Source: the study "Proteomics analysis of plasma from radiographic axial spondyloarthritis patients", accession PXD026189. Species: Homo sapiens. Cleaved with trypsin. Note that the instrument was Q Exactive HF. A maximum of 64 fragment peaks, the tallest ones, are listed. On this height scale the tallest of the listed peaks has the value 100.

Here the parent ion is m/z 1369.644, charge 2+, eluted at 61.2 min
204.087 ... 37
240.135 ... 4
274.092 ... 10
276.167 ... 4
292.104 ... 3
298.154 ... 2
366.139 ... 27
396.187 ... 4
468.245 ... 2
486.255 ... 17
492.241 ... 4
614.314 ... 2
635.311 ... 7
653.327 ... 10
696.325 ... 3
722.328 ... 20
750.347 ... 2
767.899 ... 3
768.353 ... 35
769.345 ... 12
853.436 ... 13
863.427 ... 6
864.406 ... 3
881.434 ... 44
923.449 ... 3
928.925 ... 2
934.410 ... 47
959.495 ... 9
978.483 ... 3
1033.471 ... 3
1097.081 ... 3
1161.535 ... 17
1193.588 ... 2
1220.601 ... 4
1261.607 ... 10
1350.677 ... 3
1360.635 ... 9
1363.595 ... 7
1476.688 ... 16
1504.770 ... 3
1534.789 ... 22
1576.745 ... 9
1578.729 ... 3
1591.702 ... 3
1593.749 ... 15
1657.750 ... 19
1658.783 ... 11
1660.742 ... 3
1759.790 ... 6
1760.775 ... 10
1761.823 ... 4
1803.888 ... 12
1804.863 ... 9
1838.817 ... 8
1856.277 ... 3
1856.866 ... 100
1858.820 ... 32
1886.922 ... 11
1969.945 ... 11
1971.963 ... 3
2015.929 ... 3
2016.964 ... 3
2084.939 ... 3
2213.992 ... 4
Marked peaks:
- y2, 276.167
- y4, 492.241
- y6, 722.328
- y8, 934.410
- y9, 1033.471
- y10, 1161.535
- y12, 1363.595
- y13, 1476.688
- y14, 1591.702
- y16, 1759.790
- y17, 1856.866
- y17^2, 928.925
- y18, 1969.945
- y19, 2084.939
- y20, 2213.992
- b7, 769.345
- b17, 1804.863
- b19, 2016.964
- y17-H2O, 1838.817
- b8-H2O, 864.406
- precursor-H2O^2, 1360.635
- internal-Q[Ammonia-loss]K, 240.135
- internal-VQ[Ammonia-loss]KE, 468.245
- internal-KEDI, 486.255
Rank 1: EGVQ[Ammonia-loss]KEDIPPADLSDQVPDTESETR
Chance of being right: 0.30
Lower-ranked matches: none
Measured neutral mass: 2737.273 Da